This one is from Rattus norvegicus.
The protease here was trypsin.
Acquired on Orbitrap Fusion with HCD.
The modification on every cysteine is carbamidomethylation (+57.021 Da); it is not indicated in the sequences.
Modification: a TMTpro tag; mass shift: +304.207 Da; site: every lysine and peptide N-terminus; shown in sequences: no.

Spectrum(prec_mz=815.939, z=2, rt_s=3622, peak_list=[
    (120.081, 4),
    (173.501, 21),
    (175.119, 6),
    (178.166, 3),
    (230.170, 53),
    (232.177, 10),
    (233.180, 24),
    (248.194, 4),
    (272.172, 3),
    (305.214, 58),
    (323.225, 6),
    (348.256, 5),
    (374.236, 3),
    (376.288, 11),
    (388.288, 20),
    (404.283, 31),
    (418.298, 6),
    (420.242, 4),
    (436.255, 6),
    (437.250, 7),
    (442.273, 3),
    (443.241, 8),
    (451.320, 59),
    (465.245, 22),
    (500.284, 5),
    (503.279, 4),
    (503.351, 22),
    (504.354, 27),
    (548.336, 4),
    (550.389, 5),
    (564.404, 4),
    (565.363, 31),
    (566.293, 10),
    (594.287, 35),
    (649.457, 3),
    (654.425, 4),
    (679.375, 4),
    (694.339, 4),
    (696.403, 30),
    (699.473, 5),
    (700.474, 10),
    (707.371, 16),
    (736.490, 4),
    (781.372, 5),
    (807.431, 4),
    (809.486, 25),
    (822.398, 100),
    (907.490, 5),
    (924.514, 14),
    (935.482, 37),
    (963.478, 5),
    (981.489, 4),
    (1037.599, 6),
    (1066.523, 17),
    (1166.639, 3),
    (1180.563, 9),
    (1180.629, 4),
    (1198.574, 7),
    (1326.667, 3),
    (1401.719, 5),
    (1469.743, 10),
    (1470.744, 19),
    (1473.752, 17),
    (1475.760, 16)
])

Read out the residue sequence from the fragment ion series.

Precursor at m/z 815.939 and 2+, hence neutral mass 1629.863 Da.

Start at 19.018 (water plus a proton) and follow the y series from the C-terminus:
y1 451.320: +432.302 = K(+304.21)
y2 565.363: +114.043 = N
y3 696.403: +131.040 = M
y4 809.486: +113.083 = L/I
y5 924.514: +115.028 = D
y6 1037.599: +113.085 = L/I
y7 1166.639: +129.040 = E
Going from the last y ion to the whole peptide (MH+): 464.23 = C(+57.02) with the terminal +304.21

b ladder from the N-terminus, baseline proton = 1.007:
b1 465.245: +464.238 = C(+57.02) with the terminal +304.21
b2 594.287: +129.042 = E
b3 707.371: +113.084 = L/I
b4 822.398: +115.027 = D
b5 935.482: +113.084 = L/I
b6 1066.523: +131.041 = M
b7 1180.563: +114.040 = N
The whole peptide (MH+ - H2O) lies 432.30 above the last b ion, matching K(+304.21)

The matching peptide is CELDIMNK; 1629.872 Da is its calculated mass. These steps cannot tell L from I.

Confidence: high
Ions assigned: 305.21 is tag ion; 437.25 is a(1); 451.32 is y(1); 465.25 is b(1); 548.34 is y(2)-NH3; 565.36 is y(2); 566.29 is a(2); 594.29 is b(2); 679.38 is a(3); 696.40 is y(3); 707.37 is b(3); 807.43 is prec-NH3²⁺; 809.49 is y(4); 822.40 is b(4); 907.49 is y(5)-NH3; 924.51 is y(5); 935.48 is b(5); 1037.60 is y(6); 1066.52 is b(6); 1166.64 is y(7); 1180.56 is b(7)
Looks chimeric with: MEESLSVVK, charge 2, m/z 815.47; its peaks: 550.39 is y(2); 649.46 is y(3); 694.34 is b(3); 736.49 is y(4); 781.37 is b(4); 981.49 is b(6)